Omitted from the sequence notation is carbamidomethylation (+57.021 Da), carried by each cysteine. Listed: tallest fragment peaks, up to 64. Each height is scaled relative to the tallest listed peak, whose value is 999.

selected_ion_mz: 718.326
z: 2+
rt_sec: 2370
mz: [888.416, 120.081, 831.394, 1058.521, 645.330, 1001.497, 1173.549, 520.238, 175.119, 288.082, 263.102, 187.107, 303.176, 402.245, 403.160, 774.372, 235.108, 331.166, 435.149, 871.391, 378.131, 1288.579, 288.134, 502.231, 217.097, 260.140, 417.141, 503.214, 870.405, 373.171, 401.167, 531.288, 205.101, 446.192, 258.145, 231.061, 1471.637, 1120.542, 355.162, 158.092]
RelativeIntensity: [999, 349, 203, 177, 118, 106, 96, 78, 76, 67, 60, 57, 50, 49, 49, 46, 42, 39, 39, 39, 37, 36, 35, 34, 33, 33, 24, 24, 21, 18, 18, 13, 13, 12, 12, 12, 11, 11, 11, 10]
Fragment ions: 175.119 y1+; 303.176 y2+; 402.245 y3+; 531.288 y4+; 645.330 y5+; 774.372 y6+; 831.394 y7+; 888.416 y8+; 1001.497 y9+; 1058.521 y10+; 1173.549 y11+; 1288.579 y12+; 263.102 b2+; 378.131 b3+; 435.149 b4+; 158.092 y1-NH3+; 870.405 y8-H2O+; 871.391 y8-NH3+; 417.141 b4-H2O+; 235.108 a2+; 231.061 int. DD; 288.082 int. DDG; 401.167 int. DDGL; 120.081 imm. F
Call: FDDGLGGENEVQR, probability 99%
Intensity explained: 85%; Neutral mass: 1434.637 Da; Residues the ladder does not order: none

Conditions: The sample material stems from Schistosoma mansoni. The sample: material: esophageal fragment of adult worm; time: adult, 45 days after mouse infection. The protease here was trypsin. The measurements were made on Q Exactive HF.